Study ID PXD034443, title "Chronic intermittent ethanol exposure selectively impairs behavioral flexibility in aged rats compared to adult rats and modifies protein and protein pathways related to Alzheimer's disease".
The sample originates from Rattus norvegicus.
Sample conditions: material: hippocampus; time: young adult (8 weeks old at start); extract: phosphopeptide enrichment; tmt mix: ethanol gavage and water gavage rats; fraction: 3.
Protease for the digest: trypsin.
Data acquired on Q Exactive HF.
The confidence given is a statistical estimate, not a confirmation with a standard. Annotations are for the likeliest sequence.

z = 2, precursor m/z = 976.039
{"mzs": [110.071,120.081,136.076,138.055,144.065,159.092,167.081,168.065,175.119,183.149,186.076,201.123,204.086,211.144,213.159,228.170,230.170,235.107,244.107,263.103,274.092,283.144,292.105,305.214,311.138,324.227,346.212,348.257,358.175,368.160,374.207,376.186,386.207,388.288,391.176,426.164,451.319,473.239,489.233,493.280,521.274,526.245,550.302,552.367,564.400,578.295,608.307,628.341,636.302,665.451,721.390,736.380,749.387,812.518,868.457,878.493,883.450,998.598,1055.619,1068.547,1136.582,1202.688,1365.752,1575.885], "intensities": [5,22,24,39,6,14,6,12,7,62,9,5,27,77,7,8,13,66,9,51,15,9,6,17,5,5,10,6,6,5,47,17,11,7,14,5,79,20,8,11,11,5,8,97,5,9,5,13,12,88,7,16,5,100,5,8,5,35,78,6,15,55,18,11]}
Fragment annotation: 451.319 -> y1, 552.367 -> y2, 665.451 -> y3, 812.518 -> y4, 998.598 -> y5, 1055.619 -> y6, 1202.688 -> y7, 1365.752 -> y8, 1575.885 -> y10, 263.103 -> b2, 376.186 -> b3, 473.239 -> b4, 749.387 -> b6, 358.175 -> b3-H2O, 235.107 -> a2, 721.390 -> a6, 183.149 -> internal-LP-CO, 211.144 -> internal-LP, 244.107 -> internal-GW, 283.144 -> internal-YF-CO, 311.138 -> internal-YF, 324.227 -> internal-LPL, 368.160 -> internal-YFG, 374.207 -> internal-PLY, 391.176 -> internal-FGW, 521.274 -> internal-PLYF, 578.295 -> internal-PLYFG, 120.081 -> Imm-F, 136.076 -> Imm-Y, 159.092 -> Imm-W, 305.214 -> intact tag
Assignment: DFLPLYFGWFLTK(tmtpro)
Est. probability: 0.99
PTMs: a TMTpro tag on K13 | Chemical formula: C94[13C]7H140N16[15N]2O21 | Monoisotopic mass: 1950.0616 Da | Share of listed intensity explained: 76% | Bond coverage: 11 of 12 | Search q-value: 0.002 | From protein: 2',3'-cyclic-nucleotide 3'-phosphodiesterase (Cnp, P13233) | Location: 183-195 | Neutral mass: 1950.063 Da